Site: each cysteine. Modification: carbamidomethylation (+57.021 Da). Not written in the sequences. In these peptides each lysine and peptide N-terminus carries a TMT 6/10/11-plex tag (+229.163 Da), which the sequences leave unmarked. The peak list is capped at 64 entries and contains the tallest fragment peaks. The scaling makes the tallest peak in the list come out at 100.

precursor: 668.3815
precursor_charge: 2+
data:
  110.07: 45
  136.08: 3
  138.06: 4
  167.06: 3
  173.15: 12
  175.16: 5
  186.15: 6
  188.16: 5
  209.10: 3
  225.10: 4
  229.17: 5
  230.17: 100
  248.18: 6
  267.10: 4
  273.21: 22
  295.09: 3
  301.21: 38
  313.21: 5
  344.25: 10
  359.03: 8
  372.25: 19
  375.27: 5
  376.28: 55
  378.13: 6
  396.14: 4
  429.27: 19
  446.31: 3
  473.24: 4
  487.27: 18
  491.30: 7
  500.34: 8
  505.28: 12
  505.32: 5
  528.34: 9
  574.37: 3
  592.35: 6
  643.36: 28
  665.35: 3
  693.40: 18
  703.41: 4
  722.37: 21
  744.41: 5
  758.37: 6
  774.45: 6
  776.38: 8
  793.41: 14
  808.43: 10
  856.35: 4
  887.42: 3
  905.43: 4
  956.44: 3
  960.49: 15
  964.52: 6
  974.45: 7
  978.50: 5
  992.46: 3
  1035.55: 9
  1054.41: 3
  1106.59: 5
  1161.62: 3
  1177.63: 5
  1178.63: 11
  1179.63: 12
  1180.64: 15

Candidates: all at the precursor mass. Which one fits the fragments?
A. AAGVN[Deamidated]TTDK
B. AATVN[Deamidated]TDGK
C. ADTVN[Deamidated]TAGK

A, AAGVN[Deamidated]TTDK.

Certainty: 99%
Peaks accounted for: 376.28 = y1 +K, 491.30 = y2 +D, 592.35 = y3 +T, 693.40 = y4 +T, 808.43 = y5 +N[Deamidated], 964.52 = y7 +GV, 1035.55 = y8 +A, 301.21 = b1 +A, 372.25 = b2 +A, 429.27 = b3 +G, 528.34 = b4 +V, 643.36 = b5 +N[Deamidated], 744.41 = b6 +T, 960.49 = b8 +TD, 273.21 = a1, 344.25 = a2, 500.34 = a4, 230.17 = intact tag